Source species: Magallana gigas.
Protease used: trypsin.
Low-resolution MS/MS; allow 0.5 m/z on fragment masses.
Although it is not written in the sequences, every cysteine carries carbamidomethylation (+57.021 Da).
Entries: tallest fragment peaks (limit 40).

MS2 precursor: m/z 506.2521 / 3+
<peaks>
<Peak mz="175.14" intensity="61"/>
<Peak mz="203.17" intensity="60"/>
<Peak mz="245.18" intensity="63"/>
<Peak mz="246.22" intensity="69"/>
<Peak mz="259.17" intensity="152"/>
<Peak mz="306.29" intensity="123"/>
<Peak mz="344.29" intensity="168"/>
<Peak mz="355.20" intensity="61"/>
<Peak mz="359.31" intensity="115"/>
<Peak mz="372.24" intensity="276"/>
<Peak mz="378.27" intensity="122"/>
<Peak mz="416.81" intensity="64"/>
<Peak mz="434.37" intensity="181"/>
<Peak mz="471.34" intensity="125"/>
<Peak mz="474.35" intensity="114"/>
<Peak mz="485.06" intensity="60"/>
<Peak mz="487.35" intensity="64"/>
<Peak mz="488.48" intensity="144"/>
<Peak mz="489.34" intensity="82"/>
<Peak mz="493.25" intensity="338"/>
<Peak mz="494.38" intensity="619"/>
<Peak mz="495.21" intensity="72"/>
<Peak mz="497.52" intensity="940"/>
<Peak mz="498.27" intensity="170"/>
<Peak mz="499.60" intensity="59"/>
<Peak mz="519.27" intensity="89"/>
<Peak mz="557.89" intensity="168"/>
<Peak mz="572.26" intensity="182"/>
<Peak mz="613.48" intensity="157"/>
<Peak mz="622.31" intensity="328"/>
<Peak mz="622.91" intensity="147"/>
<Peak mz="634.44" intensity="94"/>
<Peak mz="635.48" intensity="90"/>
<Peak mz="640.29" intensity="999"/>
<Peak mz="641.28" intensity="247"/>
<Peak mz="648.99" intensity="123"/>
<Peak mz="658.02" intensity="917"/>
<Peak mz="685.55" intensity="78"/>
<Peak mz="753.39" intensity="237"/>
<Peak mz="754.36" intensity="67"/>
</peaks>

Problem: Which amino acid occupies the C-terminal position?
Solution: Lysine, i.e. K.

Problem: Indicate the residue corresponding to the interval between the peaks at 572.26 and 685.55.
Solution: The separation is 113.29, consistent with leucine or isoleucine (L/I) at residue mass 113.08.

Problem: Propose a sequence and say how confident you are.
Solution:
  DSAEDKADLTNPIK (confidence 99%)

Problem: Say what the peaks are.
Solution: 175.14 [a2], 203.17 [b2], 246.22 [a3], 359.31 [b7++], 416.81 [b8++], 471.34 [y4], 557.89 [y10++], 572.26 [y5], 613.48 [y11-H2O++], 622.31 [y11++], 648.99 [y12-H2O++], 658.02 [y12++], 685.55 [y6]